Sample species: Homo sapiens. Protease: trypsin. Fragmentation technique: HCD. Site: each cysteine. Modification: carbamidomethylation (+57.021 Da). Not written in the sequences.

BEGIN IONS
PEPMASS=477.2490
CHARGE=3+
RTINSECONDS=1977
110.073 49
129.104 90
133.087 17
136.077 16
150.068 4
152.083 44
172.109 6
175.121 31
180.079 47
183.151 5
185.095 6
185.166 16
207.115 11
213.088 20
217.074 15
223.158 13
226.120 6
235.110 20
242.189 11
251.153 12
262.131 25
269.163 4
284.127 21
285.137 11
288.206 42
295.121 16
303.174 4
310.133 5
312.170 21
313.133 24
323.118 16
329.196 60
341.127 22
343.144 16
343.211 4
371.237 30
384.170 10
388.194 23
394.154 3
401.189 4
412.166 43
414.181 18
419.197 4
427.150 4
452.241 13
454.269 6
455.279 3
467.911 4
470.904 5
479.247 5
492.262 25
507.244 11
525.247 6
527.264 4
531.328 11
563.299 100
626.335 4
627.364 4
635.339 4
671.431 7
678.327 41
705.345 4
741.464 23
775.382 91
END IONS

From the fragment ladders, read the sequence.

The precursor at m/z 477.2490 with charge 3+ has a neutral mass of 1428.725 Da.

y-ion ladder, read starting at the C-terminus, from H2O plus a proton (19.018):
y1 175.121: +156.103 = R
y3 329.196: +154.075 = a mass that would fit G + P
y4 492.262: +163.066 = Y
y5 563.299: +71.037 = A
y6 678.327: +115.028 = D
y7 775.382: +97.055 = P
How far from the last y ion to MH+? 654.35 = a gap (residues unknown)

From the N-terminus, the b series, with one proton (1.007) as its origin:
b1 180.079: +179.072 = H with the terminal +42.01
b2 343.144: +163.065 = Y
b3 414.181: +71.037 = A
b4 527.264: +113.083 = L/I

Joining the ladders at b 527.264 and y 775.382: 128.09 = K

These steps get as far as [Acetyl]-HYALKPDAY<154.075>R, leaving the gaps open. Leu and Ile weigh the same, so both are written L.

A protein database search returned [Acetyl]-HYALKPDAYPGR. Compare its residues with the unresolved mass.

Gap 154.075 -> PG (154.074)
Total: 1428.715 Da calculated, 1428.725 Da from the precursor.

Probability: 99%
Ion assignments:
110.073 → imm. H
136.077 → imm. Y
152.083 → a1+
175.121 → y1+
180.079 → b1+
185.095 → internal PD-CO
207.115 → internal YA-CO
213.088 → internal PD
235.110 → internal YA
242.189 → internal LK
284.127 → internal PDA
312.170 → y3-NH3+
329.196 → y3+
343.144 → b2+
388.194 → y7++
414.181 → b3+
452.241 → y8++
454.269 → internal LKPD
492.262 → y4+
527.264 → b4+
563.299 → y5+
678.327 → y6+
775.382 → y7+